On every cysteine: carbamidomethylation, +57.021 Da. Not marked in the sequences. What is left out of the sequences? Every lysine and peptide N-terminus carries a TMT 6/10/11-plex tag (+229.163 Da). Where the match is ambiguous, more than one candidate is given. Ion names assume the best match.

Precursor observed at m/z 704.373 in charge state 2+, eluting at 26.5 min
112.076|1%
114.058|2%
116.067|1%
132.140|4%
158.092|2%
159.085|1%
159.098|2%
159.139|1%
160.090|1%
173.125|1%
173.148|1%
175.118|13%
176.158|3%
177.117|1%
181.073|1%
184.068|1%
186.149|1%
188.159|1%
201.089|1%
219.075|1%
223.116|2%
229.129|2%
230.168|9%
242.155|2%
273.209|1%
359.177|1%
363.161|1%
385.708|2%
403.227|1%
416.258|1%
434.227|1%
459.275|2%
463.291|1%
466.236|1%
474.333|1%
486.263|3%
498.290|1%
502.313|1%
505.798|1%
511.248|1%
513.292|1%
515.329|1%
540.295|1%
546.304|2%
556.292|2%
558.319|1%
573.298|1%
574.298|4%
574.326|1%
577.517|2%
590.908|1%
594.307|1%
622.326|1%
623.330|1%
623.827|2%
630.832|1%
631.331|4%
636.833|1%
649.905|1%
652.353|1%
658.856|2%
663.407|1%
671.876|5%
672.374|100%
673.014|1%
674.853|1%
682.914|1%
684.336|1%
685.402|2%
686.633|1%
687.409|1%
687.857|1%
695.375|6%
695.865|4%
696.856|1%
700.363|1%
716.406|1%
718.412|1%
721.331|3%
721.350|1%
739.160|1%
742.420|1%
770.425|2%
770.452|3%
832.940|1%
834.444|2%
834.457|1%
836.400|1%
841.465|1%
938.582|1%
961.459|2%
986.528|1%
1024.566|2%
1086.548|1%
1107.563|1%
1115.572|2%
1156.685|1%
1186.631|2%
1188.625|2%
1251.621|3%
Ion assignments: y1+ +R (175.118), y3+ +LQ (416.258), y5+ +AS (574.326), y6+ +L (687.409), y7+ +M(ox) (834.444), b3+ +AAS (459.275), b4+ +D (574.298), b5+ +M(ox) (721.331), y1-NH3+ (158.092), y4-NH3+ (486.263), y8-H2O++ (466.236), b4-H2O+ (556.292), a1+ (273.209), a4+ (546.304), p-CH4SO++ (672.374), whole tag (230.168)
Matches:
#1 AASDM(ox)LASLQR [secure]
Chemical formula: C55[13C]4H103N16[15N]O20S
Intensity explained: 52%
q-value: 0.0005
Source protein: ABC transporter (HaLaN_24770, A0A6A0A2V3)
Protein positions: 363-373

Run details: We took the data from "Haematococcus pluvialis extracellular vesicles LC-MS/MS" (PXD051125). The sample: organism: Haematococcus pluvialis; material: extracellular vesicles from culture medium; treatment: high light (350 µmol/m2/s) and sodium acetate (45 mM) stress; extract: exosome protein extraction kit, tryptic peptides; method: TMT labelling, HPLC fractionation, LC-MS/MS. Peptides were generated by digestion with trypsin.